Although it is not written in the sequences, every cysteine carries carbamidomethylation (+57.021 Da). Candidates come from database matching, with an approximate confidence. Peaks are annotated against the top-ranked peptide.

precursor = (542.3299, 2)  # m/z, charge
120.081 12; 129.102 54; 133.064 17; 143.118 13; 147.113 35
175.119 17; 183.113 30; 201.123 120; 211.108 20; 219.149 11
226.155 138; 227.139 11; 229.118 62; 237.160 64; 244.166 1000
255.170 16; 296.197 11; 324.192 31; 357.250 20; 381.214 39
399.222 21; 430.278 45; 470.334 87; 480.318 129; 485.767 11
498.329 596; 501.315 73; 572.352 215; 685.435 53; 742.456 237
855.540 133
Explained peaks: 175.119 -> y1 +R | 430.278 -> y4 +GVV | 501.315 -> y5 +A | 572.352 -> y6 +A | 685.435 -> y7 +I | 742.456 -> y8 +G | 855.540 -> y9 +I | 229.118 -> b2 +EV | 399.222 -> b4 +IG | 211.108 -> b2-H2O | 324.192 -> b3-H2O | 381.214 -> b4-H2O | 201.123 -> a2
Ranking:
#1 EVIGIAAGVVR, very high
Mods: none | Calculated monoisotopic mass: 1082.6448 Da | Precursor mass error: +0.4 ppm | Bonds covered: 7 of 10 | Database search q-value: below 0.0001 | Source protein: Conserved alanine and glycine and valine rich protein (Rv2696c, I6XF31) | Location: 149-159 | Taxon: Mycobacterium tuberculosis | Observed mass: 1082.645 Da | Order taken from the database: E1-V2, G8-V10

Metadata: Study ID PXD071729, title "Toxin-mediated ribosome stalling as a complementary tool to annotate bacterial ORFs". Sample organism: Mycobacterium tuberculosis H37Rv. For digestion, trypsin was used. The instrument in this experiment was Orbitrap Eclipse.